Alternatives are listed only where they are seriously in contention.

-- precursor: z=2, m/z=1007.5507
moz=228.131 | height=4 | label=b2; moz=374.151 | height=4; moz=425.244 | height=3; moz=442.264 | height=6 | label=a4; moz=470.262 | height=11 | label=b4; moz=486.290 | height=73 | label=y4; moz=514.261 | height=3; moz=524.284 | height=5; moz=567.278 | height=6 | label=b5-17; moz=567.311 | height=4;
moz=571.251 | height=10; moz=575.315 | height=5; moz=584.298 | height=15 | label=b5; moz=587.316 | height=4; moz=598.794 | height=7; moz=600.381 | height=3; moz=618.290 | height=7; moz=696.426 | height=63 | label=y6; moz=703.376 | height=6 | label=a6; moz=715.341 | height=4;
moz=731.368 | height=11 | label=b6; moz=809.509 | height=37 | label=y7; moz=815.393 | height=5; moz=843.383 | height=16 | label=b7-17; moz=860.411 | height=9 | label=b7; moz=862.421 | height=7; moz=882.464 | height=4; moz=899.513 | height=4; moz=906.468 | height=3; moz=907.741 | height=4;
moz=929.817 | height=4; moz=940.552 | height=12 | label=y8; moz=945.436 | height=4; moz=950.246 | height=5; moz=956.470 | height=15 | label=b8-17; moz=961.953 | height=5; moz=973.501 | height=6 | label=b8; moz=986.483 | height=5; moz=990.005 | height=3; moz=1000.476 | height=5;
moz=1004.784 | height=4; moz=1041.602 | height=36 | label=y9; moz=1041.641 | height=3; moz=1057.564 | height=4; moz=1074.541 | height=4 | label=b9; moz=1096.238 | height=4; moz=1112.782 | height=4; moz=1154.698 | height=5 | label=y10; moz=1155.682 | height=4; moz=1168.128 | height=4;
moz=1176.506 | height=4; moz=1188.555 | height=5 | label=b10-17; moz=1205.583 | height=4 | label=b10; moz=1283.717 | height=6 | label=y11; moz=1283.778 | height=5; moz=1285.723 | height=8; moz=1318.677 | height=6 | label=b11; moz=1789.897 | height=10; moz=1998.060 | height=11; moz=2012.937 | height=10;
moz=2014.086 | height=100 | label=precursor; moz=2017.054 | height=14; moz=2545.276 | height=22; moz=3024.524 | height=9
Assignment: LNLENFEITMLPIPELK
Reliability: 99%
Modified residues: none
Theoretical neutral mass: 2013.0857 Da
Error: +0.6 ppm
Share of listed intensity explained: 66%
Bonds covered: 10 of 16
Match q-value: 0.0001
Observed mass: 2013.087 Da

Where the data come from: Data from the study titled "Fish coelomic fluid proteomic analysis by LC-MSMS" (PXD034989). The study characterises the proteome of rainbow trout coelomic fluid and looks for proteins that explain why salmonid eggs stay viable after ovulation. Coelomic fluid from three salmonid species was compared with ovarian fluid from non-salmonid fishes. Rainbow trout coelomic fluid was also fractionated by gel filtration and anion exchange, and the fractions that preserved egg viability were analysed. Proteolytic enzyme: trypsin. Which instrument? timsTOF Pro.